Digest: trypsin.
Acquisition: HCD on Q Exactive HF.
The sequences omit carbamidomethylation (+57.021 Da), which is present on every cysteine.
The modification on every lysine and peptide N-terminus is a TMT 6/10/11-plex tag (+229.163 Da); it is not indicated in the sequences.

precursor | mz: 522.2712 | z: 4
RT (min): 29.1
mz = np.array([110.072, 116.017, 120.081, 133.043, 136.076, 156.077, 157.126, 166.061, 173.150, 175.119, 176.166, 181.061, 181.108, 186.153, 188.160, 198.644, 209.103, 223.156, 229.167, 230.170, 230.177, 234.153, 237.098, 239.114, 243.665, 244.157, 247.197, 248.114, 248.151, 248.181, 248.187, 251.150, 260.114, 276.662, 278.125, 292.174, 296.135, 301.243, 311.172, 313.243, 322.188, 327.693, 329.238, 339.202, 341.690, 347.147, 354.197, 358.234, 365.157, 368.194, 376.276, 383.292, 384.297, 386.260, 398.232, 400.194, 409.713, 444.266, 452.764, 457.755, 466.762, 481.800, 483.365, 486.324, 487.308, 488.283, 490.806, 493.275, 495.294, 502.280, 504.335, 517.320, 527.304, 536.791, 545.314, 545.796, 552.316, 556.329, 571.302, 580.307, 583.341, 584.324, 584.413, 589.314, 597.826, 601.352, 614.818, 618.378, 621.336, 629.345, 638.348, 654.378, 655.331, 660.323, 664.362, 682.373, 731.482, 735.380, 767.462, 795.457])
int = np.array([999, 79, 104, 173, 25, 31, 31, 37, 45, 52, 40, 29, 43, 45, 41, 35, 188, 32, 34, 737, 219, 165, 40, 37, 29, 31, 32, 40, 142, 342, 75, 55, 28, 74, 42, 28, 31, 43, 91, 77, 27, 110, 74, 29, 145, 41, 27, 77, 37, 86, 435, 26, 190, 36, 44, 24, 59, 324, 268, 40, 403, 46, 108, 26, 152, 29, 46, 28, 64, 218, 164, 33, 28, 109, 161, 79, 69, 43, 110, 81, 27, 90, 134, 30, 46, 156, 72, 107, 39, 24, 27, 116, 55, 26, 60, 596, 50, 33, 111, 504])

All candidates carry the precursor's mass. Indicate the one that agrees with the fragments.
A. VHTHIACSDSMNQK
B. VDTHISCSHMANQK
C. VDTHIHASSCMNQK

C
The number of matched b and y ions is 4 for A, 10 for B and 14 for C.

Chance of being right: 99%
Fragment ions:
110.072	Imm-H
230.170	intact tag
682.373	b4
795.457	b5
376.276	y1
466.762	b6^2
444.266	b2
502.280	b7^2
209.103	int HA
133.043	Imm-C(cam)
504.335	y2
545.314	b3
601.352	y3-NH3
487.308	y2-NH3
341.690	b4^2
654.378	a4
767.462	a5
536.791	b8-H2O^2
618.378	y3
580.307	b9-H2O^2
545.796	b8^2
329.238	b1
664.362	b4-H2O
251.150	int HI
398.232	b5^2
181.108	int HA-CO
301.243	a1
278.125	int HAS-H2O
457.755	b6-H2O^2
239.114	int TH
517.320	a3
223.156	int HI-CO
244.157	y2-NH3^2
296.135	int HAS
589.314	b9^2
527.304	b3-H2O
493.275	b7-H2O^2
322.188	int IHA
660.323	b10-H2O^2
486.324	y2-H2O